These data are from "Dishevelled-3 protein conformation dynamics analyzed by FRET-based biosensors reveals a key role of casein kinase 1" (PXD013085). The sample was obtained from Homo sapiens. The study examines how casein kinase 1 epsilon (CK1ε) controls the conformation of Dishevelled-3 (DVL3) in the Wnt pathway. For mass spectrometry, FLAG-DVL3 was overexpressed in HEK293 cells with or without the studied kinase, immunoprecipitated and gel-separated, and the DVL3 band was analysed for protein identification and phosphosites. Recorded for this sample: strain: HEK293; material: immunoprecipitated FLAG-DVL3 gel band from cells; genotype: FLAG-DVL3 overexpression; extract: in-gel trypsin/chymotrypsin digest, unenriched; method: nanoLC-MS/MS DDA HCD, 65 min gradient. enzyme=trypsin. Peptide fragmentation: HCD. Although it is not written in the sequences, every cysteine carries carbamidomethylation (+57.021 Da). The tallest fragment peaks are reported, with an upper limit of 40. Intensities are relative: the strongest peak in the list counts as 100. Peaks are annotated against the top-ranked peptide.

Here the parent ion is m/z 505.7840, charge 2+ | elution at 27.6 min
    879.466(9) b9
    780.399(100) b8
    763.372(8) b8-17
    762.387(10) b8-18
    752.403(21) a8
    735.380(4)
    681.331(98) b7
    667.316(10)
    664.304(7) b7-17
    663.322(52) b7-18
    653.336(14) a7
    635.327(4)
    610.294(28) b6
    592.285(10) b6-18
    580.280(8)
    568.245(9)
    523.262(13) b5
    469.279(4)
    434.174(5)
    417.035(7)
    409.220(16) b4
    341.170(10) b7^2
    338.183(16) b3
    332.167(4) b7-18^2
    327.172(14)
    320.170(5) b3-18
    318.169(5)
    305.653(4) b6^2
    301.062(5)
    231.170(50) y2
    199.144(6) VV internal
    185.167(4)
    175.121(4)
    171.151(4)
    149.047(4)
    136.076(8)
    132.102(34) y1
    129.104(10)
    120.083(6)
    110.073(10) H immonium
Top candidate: LSHANSAVVL 99%
Modifications: none; Calculated mass: 1009.5556 Da; Precursor mass error: -2.2 ppm; Intensity explained: 82%; Precursor neutral mass: 1009.553 Da; Residues whose order the peaks leave open: L1-H3